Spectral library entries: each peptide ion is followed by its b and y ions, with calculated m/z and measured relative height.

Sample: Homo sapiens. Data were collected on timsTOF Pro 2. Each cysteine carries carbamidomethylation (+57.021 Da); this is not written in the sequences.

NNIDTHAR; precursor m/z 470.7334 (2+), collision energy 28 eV
826.42:14 <y7>
712.37:58 <y6>
599.29:39 <y5>
484.26:100 <y4>
383.21:77 <y3>
342.18:31 <b3>
246.16:56 <y2>

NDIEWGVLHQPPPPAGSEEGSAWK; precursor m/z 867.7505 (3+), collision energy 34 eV
1386.68:17 <b12>
1289.63:8 <b11>
1215.56:30 <y12>
1192.57:33 <b10>
1186.59:19 <y22²⁺>
1130.05:21 <y21²⁺>
1118.51:34 <y11>
1065.52:31 <y20²⁺>
1064.52:30 <b9>
972.48:79 <y19²⁺>
950.42:38 <y9>
927.46:18 <b8>
894.44:50 <y17²⁺>
837.90:51 <y16²⁺>
814.37:50 <b7>
769.37:20 <y15²⁺>
742.37:30 <b13²⁺>
715.30:34 <b6>
705.34:49 <y14²⁺>
693.84:34 <b12²⁺>
677.33:30 <y6>
658.28:18 <b5>
656.81:57 <y13²⁺>
645.32:23 <b11²⁺>
608.29:38 <y12²⁺>
596.79:55 <b10²⁺>
548.28:8 <y5>
532.76:20 <b9²⁺>
472.20:60 <b4>
404.23:16 <y3>
343.16:34 <b3>
333.19:21 <y2>
230.08:100 <b2>

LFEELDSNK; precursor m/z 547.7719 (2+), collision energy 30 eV
834.39:80 <b7>
834.38:100 <y7>
747.36:22 <b6>
705.34:9 <y6>
632.33:15 <b5>
576.30:13 <y5>
463.21:4 <y4>
348.19:11 <y3>
261.16:26 <b2>
261.16:8 <y2>

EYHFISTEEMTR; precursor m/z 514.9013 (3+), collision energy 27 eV
878.40:20 <b7>
853.37:41 <y7>
777.36:9 <b6>
766.34:19 <y6>
707.33:11 <y11²⁺>
690.32:28 <b5>
665.29:81 <y5>
577.24:40 <b4>
536.25:100 <y4>
430.17:93 <b3>
427.19:25 <y7²⁺>
407.21:60 <y3>
389.18:28 <b6²⁺>
383.67:34 <y6²⁺>
276.17:76 <y2>

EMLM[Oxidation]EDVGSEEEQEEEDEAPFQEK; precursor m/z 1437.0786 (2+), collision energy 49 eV
1266.49:15 <b11>
1221.53:15 <y10>
1137.44:38 <b10>
963.44:39 <y8>
921.37:59 <b8>
864.35:18 <b7>
765.28:100 <b6>
719.37:64 <y6>
650.25:39 <b5>
648.34:79 <y5>
521.21:59 <b4>
404.21:18 <y3>
374.17:38 <b3>
276.16:17 <y2>

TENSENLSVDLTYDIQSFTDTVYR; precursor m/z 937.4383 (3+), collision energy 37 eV
1202.55:90 <b11>
974.44:100 <b9>
875.37:41 <b8>
788.34:36 <b7>
754.37:83 <y6>
653.33:69 <y5>
561.22:68 <b5>
558.77:86 <y9²⁺>
538.30:68 <y4>
437.25:93 <y3>

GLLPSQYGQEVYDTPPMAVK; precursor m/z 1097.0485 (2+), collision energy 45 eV
1450.68:41 <b13>
1434.69:12 <y13>
1249.61:50 <y11>
1172.59:12 <b11>
1120.57:26 <y10>
1021.50:44 <y9>
944.48:23 <b9>
858.44:27 <y8>
816.43:47 <b8>
759.40:27 <b7>
743.41:24 <y7>
642.36:100 <y6>
596.34:28 <b6>
545.31:34 <y5>
468.28:69 <b5>
448.26:39 <y4>
381.25:11 <b4>
317.22:29 <y3>

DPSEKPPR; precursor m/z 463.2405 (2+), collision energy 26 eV
713.39:26 <y6>
626.36:68 <y5>
497.32:60 <y4>
429.16:100 <b4>
369.22:74 <y3>

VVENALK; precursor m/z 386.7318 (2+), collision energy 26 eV
673.39:57 <y6>
574.32:100 <y5>
445.28:38 <y4>
442.23:22 <b4>
331.23:44 <y3>
260.20:46 <y2>

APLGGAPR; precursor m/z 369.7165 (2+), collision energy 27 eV
667.39:5 <y7>
570.34:68 <y6>
457.25:100 <y5>
400.23:9 <y4>
396.22:3 <b5>
343.21:3 <y3>
339.20:5 <b4>
272.17:4 <y2>

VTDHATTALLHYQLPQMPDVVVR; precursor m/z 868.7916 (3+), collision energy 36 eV
1281.70:13 <y11>
1153.64:11 <y10>
1041.06:26 <y18²⁺>
1040.56:11 <y9>
1023.55:11 <b10>
990.54:47 <y17²⁺>
960.99:28 <b17²⁺>
943.50:29 <y8>
940.02:66 <y16²⁺>
910.46:11 <b9>
904.50:51 <y15²⁺>
895.47:93 <b16²⁺>
831.44:55 <b15²⁺>
815.44:24 <y7>
797.38:15 <b8>
791.41:13 <y13²⁺>
782.91:82 <b14²⁺>
726.37:56 <b13²⁺>
726.34:26 <b7>
684.40:60 <y6>
662.34:31 <b12²⁺>
625.29:15 <b6>
580.81:100 <b11²⁺>
524.25:52 <b5>
520.78:61 <y9²⁺>
472.32:85 <y4>
453.21:45 <b4>